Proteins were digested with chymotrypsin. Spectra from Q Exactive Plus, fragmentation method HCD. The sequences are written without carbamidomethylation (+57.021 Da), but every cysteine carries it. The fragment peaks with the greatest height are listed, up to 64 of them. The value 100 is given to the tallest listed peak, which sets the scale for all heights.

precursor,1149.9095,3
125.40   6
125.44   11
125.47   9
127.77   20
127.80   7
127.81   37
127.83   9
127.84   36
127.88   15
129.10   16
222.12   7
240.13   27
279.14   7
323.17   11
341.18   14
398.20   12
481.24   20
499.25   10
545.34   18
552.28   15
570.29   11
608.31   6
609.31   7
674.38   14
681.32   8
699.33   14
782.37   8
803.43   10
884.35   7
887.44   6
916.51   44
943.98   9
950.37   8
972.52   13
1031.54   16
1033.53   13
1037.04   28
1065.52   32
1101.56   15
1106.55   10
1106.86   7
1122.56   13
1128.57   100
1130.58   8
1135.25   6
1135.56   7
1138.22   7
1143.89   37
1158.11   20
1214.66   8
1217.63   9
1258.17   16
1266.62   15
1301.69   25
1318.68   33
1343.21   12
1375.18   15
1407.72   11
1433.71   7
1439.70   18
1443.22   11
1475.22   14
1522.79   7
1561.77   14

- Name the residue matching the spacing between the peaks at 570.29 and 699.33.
  The distance between the peaks is 129.04, which fits the residue mass of glutamate (E), 129.04.

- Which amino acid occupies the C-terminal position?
  That is leucine or isoleucine (L/I).

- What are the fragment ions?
  545.34  y5
674.38  y6 +E
803.43  y7 +E
916.51  y8 +L
1031.54  y9 +D
1217.63  y11 +SV
1318.68  y12 +T
1433.71  y13 +D
1561.77  y15 +GA
972.52  y18++ +RIL
1037.04  y19++ +E
1101.56  y20++ +E
1158.11  y21++ +L
1214.66  y22++ +I
1258.17  y23++ +S
1301.69  y24++ +S
240.13  b2 +(-17.03)-QK
341.18  b3 +T
398.20  b4 +G
499.25  b5 +T
570.29  b6 +A
699.33  b7 +E
887.44  b16++
943.98  b17++ +L
1065.52  b20++ +GAD
1266.62  b24++
222.12  b2-H2O
323.17  b3-H2O
481.24  b5-H2O
552.28  b6-H2O
681.32  b7-H2O
782.37  b8-CH4SO
1143.89  precursor-H2O+++

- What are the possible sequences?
  1. (-17.03)-QKTGTAEM(+15.99)SSILEERILGADTSVDLEETGRVL, 0.99

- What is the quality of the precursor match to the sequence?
  Since the calculated m/z is 1149.9102, the error works out to -0.6 ppm.

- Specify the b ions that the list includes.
  b2, b3, b4, b5, b6, b7, b16, b17, b20 and b24.